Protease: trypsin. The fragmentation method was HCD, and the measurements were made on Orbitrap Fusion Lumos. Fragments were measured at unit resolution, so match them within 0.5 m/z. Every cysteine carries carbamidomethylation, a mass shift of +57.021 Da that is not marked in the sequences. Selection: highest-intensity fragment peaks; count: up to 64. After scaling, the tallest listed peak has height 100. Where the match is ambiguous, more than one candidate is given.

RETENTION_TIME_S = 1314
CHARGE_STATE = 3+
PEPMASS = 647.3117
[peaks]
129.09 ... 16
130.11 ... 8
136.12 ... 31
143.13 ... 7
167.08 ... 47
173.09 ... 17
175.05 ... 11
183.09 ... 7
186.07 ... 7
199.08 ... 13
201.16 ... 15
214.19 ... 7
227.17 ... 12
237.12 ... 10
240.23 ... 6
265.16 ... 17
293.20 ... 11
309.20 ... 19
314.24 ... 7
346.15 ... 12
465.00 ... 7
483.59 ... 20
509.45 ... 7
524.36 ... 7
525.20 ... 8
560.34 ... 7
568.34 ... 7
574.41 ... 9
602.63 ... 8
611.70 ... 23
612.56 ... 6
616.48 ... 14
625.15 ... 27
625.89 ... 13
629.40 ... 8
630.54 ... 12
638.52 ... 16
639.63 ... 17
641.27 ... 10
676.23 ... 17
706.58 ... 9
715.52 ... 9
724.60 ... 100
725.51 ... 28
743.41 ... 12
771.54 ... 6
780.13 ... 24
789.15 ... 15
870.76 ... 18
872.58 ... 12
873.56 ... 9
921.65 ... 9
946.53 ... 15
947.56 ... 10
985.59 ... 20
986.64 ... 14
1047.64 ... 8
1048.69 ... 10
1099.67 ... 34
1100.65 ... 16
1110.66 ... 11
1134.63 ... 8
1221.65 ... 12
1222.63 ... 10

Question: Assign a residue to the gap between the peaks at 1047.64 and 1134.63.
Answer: The gap amounts to 86.99; the matching residue is serine (S) at residue mass 87.03.

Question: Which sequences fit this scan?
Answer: VTYEPESSTGGEEKGTLR, confident

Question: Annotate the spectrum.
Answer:
mz,ion
136.12,immonium Y
173.09,a2
175.05,y1
183.09,b2-H2O
201.16,b2
346.15,b3-H2O
483.59,y14^3
524.36,y10^2
574.41,y5
611.70,y12^2
676.23,y13^2
715.52,y14-H2O^2
724.60,y14^2
789.15,y15^2
870.76,y16^2
946.53,y9
947.56,y9+i
1047.64,y10
1134.63,y11
1221.65,y12
1222.63,y12+i

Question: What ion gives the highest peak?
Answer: Peak m/z 724.60 -> y14^2: the last 14 residues (PESSTGGEEKGTLR), charge 2+.

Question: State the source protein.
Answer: Protein kinase C (A0A913XDW4), residues 155 to 172.

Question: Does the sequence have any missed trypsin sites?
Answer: n = 1; after K14.